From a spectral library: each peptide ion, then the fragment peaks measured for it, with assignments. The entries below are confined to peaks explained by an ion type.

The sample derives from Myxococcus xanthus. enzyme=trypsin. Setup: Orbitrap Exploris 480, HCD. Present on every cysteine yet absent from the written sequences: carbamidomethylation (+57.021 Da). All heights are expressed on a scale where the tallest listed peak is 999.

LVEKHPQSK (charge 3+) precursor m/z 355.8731
258.146	86 <internal-EK>
298.661	137 <y5²⁺>
313.149	43 <internal-PQS>
318.180	44 <y8³⁺>
344.194	88 <y3-H2O>
354.193	48 <y6-NH3²⁺>
362.204	86 <y3>
362.711	270 <y6²⁺>
377.194	148 <internal-EKH-H2O>
395.207	91 <internal-EKH>
418.225	534 <y7-H2O²⁺>
427.232	500 <y7²⁺>
441.247	82 <y4-H2O>
459.257	999 <y4>
467.761	68 <y8-H2O²⁺>
476.765	813 <y8²⁺>
494.272	74 <internal-VEKH>
578.304	207 <y5-H2O>
589.351	109 <b5-H2O>
596.316	375 <y5>
724.414	196 <y6>
853.455	84 <y7>
Estimated confidence: confident

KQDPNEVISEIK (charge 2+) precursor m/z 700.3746
257.160	93 <b2>
260.197	322 <y2>
341.146	63 <internal-QDP>
355.164	130 <b3-NH3>
372.188	618 <b3>
389.240	71 <y3>
476.274	314 <y4>
506.249	89 <b9²⁺>
589.353	149 <y5>
627.317	127 <b11²⁺>
688.421	87 <y6>
691.358	191 <parent-H2O²⁺>
691.861	441 <parent-NH3²⁺>
712.322	53 <b6>
811.390	176 <b7>
924.486	144 <b8>
931.506	60 <y8>
1011.501	193 <b9>
1028.561	999 <y9>
1122.542	112 <b10-H2O>
1140.555	421 <b10>
1143.584	600 <y10>
1253.639	201 <b11>
1254.633	225 <y11-NH3>
1271.651	319 <y11>
Estimated confidence: confident

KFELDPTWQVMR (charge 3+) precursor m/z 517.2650
277.118	153 <internal-FE>
289.135	81 <y2-NH3>
306.160	211 <y2>
315.145	81 <internal-WQ>
351.669	77 <y5-NH3²⁺>
360.189	121 <y5²⁺>
387.201	71 <b3-H2O>
405.227	748 <y3>
500.255	99 <b8-H2O²⁺>
501.268	72 <b4-NH3>
511.597	111 <parent-NH3³⁺>
515.276	96 <y4-H2O>
533.288	997 <y4>
615.312	124 <b5-H2O>
633.323	832 <b5>
719.365	999 <y5>
813.410	283 <b7-H2O>
820.425	201 <y6>
831.420	453 <b7>
899.462	130 <y7-H2O>
1017.506	96 <b8>
Estimated confidence: confident

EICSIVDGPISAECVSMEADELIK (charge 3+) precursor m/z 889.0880
260.107	56 <internal-CV>
260.197	127 <y2>
270.109	110 <internal-DGP>
288.119	86 <internal-SAE>
290.081	52 <internal-EC>
343.143	102 <internal-ICS-H2O>
355.198	79 <internal-GPIS>
361.153	51 <internal-ICS>
373.281	102 <y3>
383.193	47 <internal-DGPI>
385.155	167 <b3-H2O>
403.164	125 <b3>
448.148	47 <internal-SAEC>
472.185	251 <b4-H2O>
490.198	117 <b4>
502.323	101 <y4>
575.283	92 <a5>
585.270	335 <b5-H2O>
603.281	157 <b5>
617.349	133 <y5>
684.341	103 <b6-H2O>
688.390	260 <y6>
702.348	162 <b6>
817.429	400 <y7>
856.391	77 <b8-H2O>
874.397	197 <b8>
948.471	323 <y8>
1017.488	44 <y9-H2O>
1035.502	999 <y9>
1084.534	115 <b10>
1116.570	41 <y10-H2O>
1134.570	281 <y10>
1153.551	47 <b11-H2O>
1277.580	44 <y11-NH3>
1294.604	306 <y11>
1371.649	50 <b13>
1423.644	190 <y12>
1494.676	100 <y13>
1495.689	100 <y13 13C>
1581.717	163 <y14>
Estimated confidence: confident

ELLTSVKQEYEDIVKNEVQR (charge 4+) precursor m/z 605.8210
293.112	88 <internal-EY>
338.211	133 <b3-H2O>
387.220	186 <y6²⁺>
402.245	92 <y3>
436.750	201 <y7²⁺>
439.255	134 <b4-H2O>
493.293	139 <y8²⁺>
531.294	95 <y4>
542.290	122 <y9-NH3²⁺>
550.807	302 <y9²⁺>
587.308	93 <b10-H2O²⁺>
593.308	253 <y14³⁺>
615.332	167 <y10²⁺>
626.332	157 <y15³⁺>
645.332	546 <y5>
655.343	690 <y16³⁺>
689.025	999 <y17³⁺>
696.863	217 <y11²⁺>
697.366	253 <y11²⁺ 13C>
726.717	598 <y18³⁺>
752.879	103 <y12-NH3²⁺>
761.384	183 <y12²⁺>
773.426	428 <y6>
815.415	120 <b14-H2O²⁺>
816.901	176 <y13-NH3²⁺>
825.407	407 <y13²⁺>
872.494	277 <y7>
889.460	282 <y14²⁺>
982.505	121 <y16²⁺>
1010.549	170 <b9-H2O>
Estimated confidence: confident

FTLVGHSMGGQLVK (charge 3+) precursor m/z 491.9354
344.199	149 <b3-H2O>
469.748	134 <y9-H2O²⁺>
478.754	498 <y9²⁺>
498.266	243 <y10-H2O²⁺>
507.265	698 <y10²⁺>
547.799	146 <y11-H2O²⁺>
556.798	627 <y11²⁺>
601.370	239 <y6>
613.340	999 <y12²⁺>
663.869	435 <y13²⁺>
732.407	318 <y7>
819.438	862 <y8>
956.509	132 <y9>
1013.522	397 <y10>
1112.600	132 <y11>
Estimated confidence: confident